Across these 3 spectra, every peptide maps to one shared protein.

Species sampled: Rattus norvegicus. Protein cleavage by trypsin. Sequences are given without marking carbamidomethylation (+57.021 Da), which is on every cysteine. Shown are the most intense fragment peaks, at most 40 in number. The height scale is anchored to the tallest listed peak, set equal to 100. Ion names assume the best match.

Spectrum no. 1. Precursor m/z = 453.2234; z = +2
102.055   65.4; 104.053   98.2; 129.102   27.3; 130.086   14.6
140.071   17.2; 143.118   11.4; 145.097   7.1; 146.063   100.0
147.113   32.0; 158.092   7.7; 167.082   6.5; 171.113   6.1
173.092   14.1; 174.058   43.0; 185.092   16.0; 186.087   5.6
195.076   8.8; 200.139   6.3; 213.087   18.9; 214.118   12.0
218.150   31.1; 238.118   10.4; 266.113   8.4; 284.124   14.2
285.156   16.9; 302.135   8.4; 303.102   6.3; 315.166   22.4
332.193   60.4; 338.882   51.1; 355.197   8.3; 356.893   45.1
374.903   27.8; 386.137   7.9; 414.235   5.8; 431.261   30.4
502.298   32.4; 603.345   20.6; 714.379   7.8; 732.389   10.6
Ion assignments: {"102.055": "E immonium", "104.053": "M immonium", "129.102": "y1-H2O", "130.086": "y1-NH3", "143.118": "internal AV-CO", "145.097": "internal TA-CO", "146.063": "a1", "147.113": "y1", "158.092": "internal NA-CO", "171.113": "internal AV", "173.092": "internal TA", "174.058": "b1", "186.087": "internal NA", "200.139": "y2-H2O", "214.118": "internal VN", "218.150": "y2", "284.124": "internal ETA-H2O", "285.156": "internal AVN", "302.135": "internal ETA", "303.102": "b2", "315.166": "y3-NH3", "332.193": "y3", "386.137": "b3-H2O", "414.235": "y4-NH3", "431.261": "y4", "502.298": "y5", "603.345": "y6", "714.379": "y7-H2O", "732.389": "y7"}
Ranking:
#1 [Acetyl]-METAVNAK - 0.99

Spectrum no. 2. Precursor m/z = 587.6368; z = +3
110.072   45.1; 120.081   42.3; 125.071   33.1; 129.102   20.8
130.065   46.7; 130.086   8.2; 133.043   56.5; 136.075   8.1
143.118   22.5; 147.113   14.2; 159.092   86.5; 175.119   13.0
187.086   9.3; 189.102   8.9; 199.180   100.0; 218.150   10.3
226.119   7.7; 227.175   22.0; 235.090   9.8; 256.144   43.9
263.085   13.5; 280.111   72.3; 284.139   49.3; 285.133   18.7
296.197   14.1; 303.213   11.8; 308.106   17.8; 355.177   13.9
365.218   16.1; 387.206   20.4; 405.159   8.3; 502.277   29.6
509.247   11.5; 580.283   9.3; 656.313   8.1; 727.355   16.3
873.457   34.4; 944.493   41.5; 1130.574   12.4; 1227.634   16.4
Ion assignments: {"110.072": "H immonium", "120.081": "F immonium", "129.102": "y1-H2O", "130.086": "y1-NH3", "133.043": "C(cam) immonium", "147.113": "y1", "159.092": "W immonium", "199.180": "a2", "218.150": "y2", "227.175": "b2", "256.144": "internal PW-CO", "280.111": "internal CF-CO", "284.139": "internal PW", "285.133": "internal HF", "308.106": "internal CF", "355.177": "internal PWA", "365.218": "y3", "387.206": "b3", "405.159": "internal CFP", "502.277": "y4", "873.457": "y9", "944.493": "y10", "1130.574": "y11", "1227.634": "y12"}
Ranking:
#1 LICFPWAGGGSIHFAK - 0.99

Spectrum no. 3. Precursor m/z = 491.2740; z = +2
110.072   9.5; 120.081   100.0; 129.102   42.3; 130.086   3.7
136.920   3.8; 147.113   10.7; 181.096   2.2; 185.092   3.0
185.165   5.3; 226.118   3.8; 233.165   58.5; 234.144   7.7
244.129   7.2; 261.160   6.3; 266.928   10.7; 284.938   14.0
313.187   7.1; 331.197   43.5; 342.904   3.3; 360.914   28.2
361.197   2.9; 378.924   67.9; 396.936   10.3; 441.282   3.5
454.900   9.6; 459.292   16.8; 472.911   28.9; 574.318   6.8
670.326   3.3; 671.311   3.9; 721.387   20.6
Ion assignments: {"120.081": "F immonium", "129.102": "y1-H2O", "130.086": "y1-NH3", "147.113": "y1", "185.092": "internal PS", "233.165": "a2", "234.144": "y2", "244.129": "internal DK", "261.160": "b2", "313.187": "y3-H2O", "331.197": "y3", "361.197": "y6(2+)", "441.282": "y4-H2O", "459.292": "y4", "574.318": "y5", "721.387": "y6"}
Ranking:
#1 FIFDKPSK - 0.99

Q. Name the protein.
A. S-acyl fatty acid synthase thioesterase, medium chain (Olah, P08635).

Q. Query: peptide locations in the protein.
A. METAVNAK (1-8), LICFPWAGGGSIHFAK (29-44), FIFDKPSK (190-197).

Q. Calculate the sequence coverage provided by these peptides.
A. 32 of the 263 residues, or 12%.